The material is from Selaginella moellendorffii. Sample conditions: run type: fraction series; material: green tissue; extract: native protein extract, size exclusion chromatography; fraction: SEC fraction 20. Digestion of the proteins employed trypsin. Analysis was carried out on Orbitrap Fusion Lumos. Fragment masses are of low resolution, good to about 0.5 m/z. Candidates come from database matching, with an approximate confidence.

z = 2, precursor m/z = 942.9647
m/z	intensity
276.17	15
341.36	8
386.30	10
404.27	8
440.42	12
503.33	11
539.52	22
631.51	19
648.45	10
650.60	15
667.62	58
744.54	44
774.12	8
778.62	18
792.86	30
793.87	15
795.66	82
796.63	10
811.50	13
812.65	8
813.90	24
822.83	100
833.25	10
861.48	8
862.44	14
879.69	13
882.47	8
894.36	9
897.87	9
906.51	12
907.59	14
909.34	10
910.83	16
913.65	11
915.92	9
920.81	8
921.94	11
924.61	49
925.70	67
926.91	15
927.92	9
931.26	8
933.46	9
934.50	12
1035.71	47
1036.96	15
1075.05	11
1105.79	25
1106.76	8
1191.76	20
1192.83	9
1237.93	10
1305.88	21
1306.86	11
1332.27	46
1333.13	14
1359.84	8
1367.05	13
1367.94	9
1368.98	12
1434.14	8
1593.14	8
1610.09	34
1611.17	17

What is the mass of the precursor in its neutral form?
1883.915 Da, where the mass equals 2 times (m/z − 1.00728).

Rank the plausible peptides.
#1 AGLPLQNGVSHYEAGDTR (prob. 99%)

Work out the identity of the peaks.
276.17 y2 | 631.51 y6-17 | 648.45 y6 | 774.12 y14(2+) | 811.50 y7 | 812.65 y7 isotope | 822.83 y15(2+) | 907.59 y17(2+) | 920.81 b10-17 | 1035.71 y9 | 1191.76 y11 | 1192.83 y11 isotope | 1237.93 b12 | 1305.88 y12 | 1306.86 y12 isotope | 1367.05 b13 | 1367.94 b13 isotope | 1593.14 b16-17 | 1610.09 b16 | 1611.17 b16 isotope

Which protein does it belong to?
Photosystem I reaction center subunit V, chloroplastic (SELMODRAFT_17831, D8R141), residues 51 to 68.

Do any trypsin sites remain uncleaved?
No missed sites.